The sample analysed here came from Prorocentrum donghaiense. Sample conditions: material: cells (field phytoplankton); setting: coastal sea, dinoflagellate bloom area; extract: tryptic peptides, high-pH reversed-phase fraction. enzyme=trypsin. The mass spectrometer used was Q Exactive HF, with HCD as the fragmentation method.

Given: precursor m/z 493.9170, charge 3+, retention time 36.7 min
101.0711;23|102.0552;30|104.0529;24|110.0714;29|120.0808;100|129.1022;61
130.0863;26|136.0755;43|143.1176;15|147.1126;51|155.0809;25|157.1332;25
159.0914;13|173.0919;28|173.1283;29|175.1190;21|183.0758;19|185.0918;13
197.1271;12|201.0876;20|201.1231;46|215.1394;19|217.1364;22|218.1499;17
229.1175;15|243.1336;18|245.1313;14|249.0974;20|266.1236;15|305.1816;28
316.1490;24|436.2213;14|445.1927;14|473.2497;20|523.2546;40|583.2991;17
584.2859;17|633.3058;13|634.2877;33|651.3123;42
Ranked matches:
* ISDLEASIQSMSAK, confident, 99%
Modified residues: none
Formula: C61H106N16O24S
Calculated monoisotopic mass: 1478.7287 Da
Precursor error: +0.3 ppm
Explained intensity: 49%
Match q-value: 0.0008
Neutral mass: 1478.729 Da
Matched peaks:
147.1126,y1
218.1499,y2
305.1816,y3
436.2213,y4
523.2546,y5
651.3123,y6
201.1231,b2
316.1490,b3
129.1022,y1-H2O
130.0863,y1-NH3
633.3058,y6-H2O
634.2877,y6-NH3
173.1283,a2
445.1927,int SDLE
101.0711,imm. Q
102.0552,imm. E
104.0529,imm. M